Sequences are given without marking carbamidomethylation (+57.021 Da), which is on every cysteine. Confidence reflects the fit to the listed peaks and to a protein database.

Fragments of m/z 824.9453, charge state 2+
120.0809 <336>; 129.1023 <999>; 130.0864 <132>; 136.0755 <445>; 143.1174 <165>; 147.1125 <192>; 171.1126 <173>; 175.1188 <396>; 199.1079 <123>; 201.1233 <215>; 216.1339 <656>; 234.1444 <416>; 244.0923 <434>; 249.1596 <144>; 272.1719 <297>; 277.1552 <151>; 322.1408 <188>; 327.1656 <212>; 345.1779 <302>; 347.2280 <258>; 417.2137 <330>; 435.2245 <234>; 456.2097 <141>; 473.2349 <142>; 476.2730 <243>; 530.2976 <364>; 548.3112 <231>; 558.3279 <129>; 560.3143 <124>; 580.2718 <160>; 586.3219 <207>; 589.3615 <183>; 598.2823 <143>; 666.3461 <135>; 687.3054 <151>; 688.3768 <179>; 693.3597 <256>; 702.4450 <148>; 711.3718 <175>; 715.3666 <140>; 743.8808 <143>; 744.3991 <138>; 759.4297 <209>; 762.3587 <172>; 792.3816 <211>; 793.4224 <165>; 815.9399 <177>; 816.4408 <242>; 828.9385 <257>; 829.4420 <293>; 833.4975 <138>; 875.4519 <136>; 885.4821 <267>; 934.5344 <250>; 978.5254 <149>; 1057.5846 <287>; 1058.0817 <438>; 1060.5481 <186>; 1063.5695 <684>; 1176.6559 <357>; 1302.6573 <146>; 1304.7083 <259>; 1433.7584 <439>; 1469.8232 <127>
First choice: SKEQIETMLLELSK (99%)
Modified residues: none; Formula: C71H125N17O25S; Calculated mass: 1647.8753 Da; Explained intensity: 46%; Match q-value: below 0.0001; Residues whose order the peaks leave open: S1-K2, T7-M8
Identified fragments: 147.1125 is y1, 234.1444 is y2, 347.2280 is y3, 476.2730 is y4, 589.3615 is y5, 702.4450 is y6, 934.5344 is y8, 1063.5695 is y9, 1176.6559 is y10, 1304.7083 is y11, 1433.7584 is y12, 216.1339 is b2, 345.1779 is b3, 473.2349 is b4, 586.3219 is b5, 715.3666 is b6, 1060.5481 is b9, 1302.6573 is b11, 129.1023 is y1-H2O, 130.0864 is y1-NH3, 199.1079 is b2-NH3, 327.1656 is b3-H2O, 456.2097 is b4-NH3, 558.3279 is a5, 815.9399 is parent-H2O²⁺, 816.4408 is parent-NH3²⁺

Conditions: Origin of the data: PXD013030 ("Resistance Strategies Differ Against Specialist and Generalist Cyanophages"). Sample details: organism: Synechococcus; treatment: uninfected. Enzyme used for proteolysis: trypsin. The fragmentation method was HCD, and the measurements were made on Q Exactive.